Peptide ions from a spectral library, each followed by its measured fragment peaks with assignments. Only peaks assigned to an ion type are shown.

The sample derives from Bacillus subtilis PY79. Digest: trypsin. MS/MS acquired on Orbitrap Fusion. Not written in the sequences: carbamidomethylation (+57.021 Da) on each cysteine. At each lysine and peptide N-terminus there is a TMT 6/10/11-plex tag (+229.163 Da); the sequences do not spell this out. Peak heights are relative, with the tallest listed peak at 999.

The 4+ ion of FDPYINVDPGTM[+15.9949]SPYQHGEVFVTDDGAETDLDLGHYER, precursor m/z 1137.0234
mz[1475.676] = 91 y13
mz[1418.656] = 27 y12
mz[1347.624] = 129 y11
mz[1329.613] = 29 y11-H2O
mz[1218.576] = 278 y10
mz[1193.605] = 573 b8
mz[1176.579] = 48 b8-NH3
mz[1117.529] = 200 y9
mz[1078.578] = 141 b7
mz[1050.589] = 27 a7
mz[1002.501] = 302 y8
mz[979.510] = 384 b6
mz[951.519] = 35 a6
mz[889.418] = 228 y7
mz[865.467] = 379 b5
mz[837.472] = 143 a5
mz[774.390] = 596 y6
mz[752.383] = 844 b4
mz[724.388] = 242 a4
mz[712.308] = 42 PYQHGE internal
mz[702.348] = 29 PYINVD internal
mz[661.306] = 265 y5
mz[604.285] = 149 y4
mz[589.319] = 221 b3
mz[492.266] = 999 b2
mz[467.225] = 135 y3
mz[423.199] = 57 HGEV internal
mz[389.183] = 36 PYQ internal
mz[377.239] = 96 b1
mz[349.244] = 44 a1
mz[329.146] = 28 NVD internal
mz[324.130] = 36 HGE internal
mz[304.162] = 42 y2
mz[288.083] = 34 DDG internal
mz[261.123] = 52 PY internal
mz[256.129] = 35 PGT internal
mz[238.118] = 27 PGT-H2O internal
mz[233.128] = 47 PY-CO internal
mz[230.170] = 110 tag ion
mz[228.134] = 55 IN internal
mz[217.082] = 32 TD internal
mz[214.119] = 46 NV internal
mz[213.087] = 26 DP internal
mz[195.087] = 67 HG internal
mz[186.124] = 41 NV-CO internal
mz[175.119] = 118 y1
mz[167.092] = 31 HG-CO internal
mz[155.081] = 30 PG internal
mz[136.076] = 136 imm. Y
mz[120.081] = 57 imm. F
mz[110.071] = 98 imm. H
Probability correct: 98%

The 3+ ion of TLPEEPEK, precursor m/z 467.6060
mz[799.441] = 91 b5
mz[771.447] = 115 a5
mz[713.406] = 50 y4-H2O
mz[670.399] = 430 b4
mz[642.404] = 209 a4
mz[602.373] = 705 y3
mz[505.320] = 606 y2
mz[487.309] = 149 y2-H2O
mz[444.303] = 895 b2
mz[426.293] = 62 b2-H2O
mz[416.308] = 149 a2
mz[376.277] = 999 y1
mz[356.146] = 48 PEE internal
mz[331.219] = 381 b1
mz[303.224] = 62 a1
mz[230.171] = 522 tag ion
mz[227.103] = 112 PE internal
mz[199.108] = 104 PE-CO internal
mz[102.055] = 138 imm. E
Probability correct: 99%

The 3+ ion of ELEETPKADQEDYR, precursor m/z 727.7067
mz[2181.114] = 301 prec
mz[1843.936] = 351 b12
mz[1822.908] = 28 y13
mz[1728.910] = 34 b11
mz[1599.868] = 30 b10
mz[1471.809] = 228 b9
mz[1356.780] = 33 b8
mz[1350.687] = 87 y9
mz[1285.744] = 61 b7
mz[1257.749] = 33 a7
mz[896.377] = 36 y7
mz[831.432] = 150 b5
mz[813.420] = 27 b5-H2O
mz[803.438] = 40 a5
mz[730.385] = 209 b4
mz[710.313] = 181 y5
mz[702.389] = 47 a4
mz[693.290] = 27 y5-NH3
mz[641.384] = 75 PKAD internal
mz[601.342] = 163 b3
mz[573.344] = 42 a3
mz[472.298] = 93 b2
mz[453.211] = 43 y3
mz[444.304] = 34 a2
mz[359.214] = 195 b1
mz[338.183] = 999 y2
mz[331.219] = 95 a1
mz[321.157] = 93 y2-NH3
mz[230.171] = 303 tag ion
mz[175.119] = 161 y1
mz[158.093] = 46 y1-NH3
mz[136.076] = 87 imm. Y
Probability correct: 99%

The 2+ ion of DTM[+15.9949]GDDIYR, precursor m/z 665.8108
mz[993.444] = 24 b7
mz[929.444] = 141 b7-CH4SO
mz[922.429] = 359 y8-CH4SO
mz[880.359] = 129 b6
mz[862.349] = 27 b6-H2O
mz[821.382] = 86 y7-CH4SO
mz[816.360] = 999 b6-CH4SO
mz[765.330] = 28 b5
mz[738.344] = 88 y6
mz[701.333] = 235 b5-CH4SO
mz[633.814] = 811 prec-CH4SO^2+
mz[586.305] = 37 b4-CH4SO
mz[566.295] = 348 y4
mz[549.269] = 30 y4-NH3
mz[529.284] = 53 b3-CH4SO
mz[451.268] = 557 y3
mz[446.246] = 85 b2
mz[434.242] = 25 y3-NH3
mz[418.251] = 135 a2
mz[345.198] = 200 b1
mz[338.184] = 76 y2
mz[321.157] = 206 y2-NH3
mz[317.203] = 41 a1
mz[288.084] = 21 GDD internal
mz[230.171] = 156 tag ion
mz[175.119] = 339 y1
mz[158.093] = 79 y1-NH3
mz[136.076] = 177 imm. Y
mz[112.087] = 22 imm. R-NH3
Probability correct: 99%

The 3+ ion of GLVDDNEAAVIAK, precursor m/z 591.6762
mz[1213.630] = 35 b10
mz[1114.560] = 308 b9
mz[1086.565] = 46 a9
mz[1043.523] = 332 b8
mz[1026.498] = 76 b8-NH3
mz[1015.529] = 46 a8
mz[972.486] = 863 b7
mz[955.462] = 138 b7-NH3
mz[954.473] = 123 b7-H2O
mz[944.491] = 136 a7
mz[843.443] = 920 b6
mz[826.421] = 48 b6-NH3
mz[825.432] = 51 b6-H2O
mz[815.447] = 36 a6
mz[801.542] = 49 y6
mz[730.504] = 172 y5
mz[729.400] = 773 b5
mz[659.467] = 271 y4
mz[614.373] = 379 b4
mz[560.398] = 751 y3
mz[499.346] = 514 b3
mz[471.351] = 33 a3
mz[447.314] = 999 y2
mz[400.277] = 246 b2
mz[376.277] = 723 y1
mz[372.282] = 40 a2
mz[345.105] = 49 DDN internal
mz[244.093] = 68 NE internal
mz[231.062] = 39 DD internal
mz[230.171] = 330 tag ion
mz[230.078] = 40 DN internal
mz[226.083] = 34 NE-H2O internal
mz[102.055] = 163 imm. E
Probability correct: 99%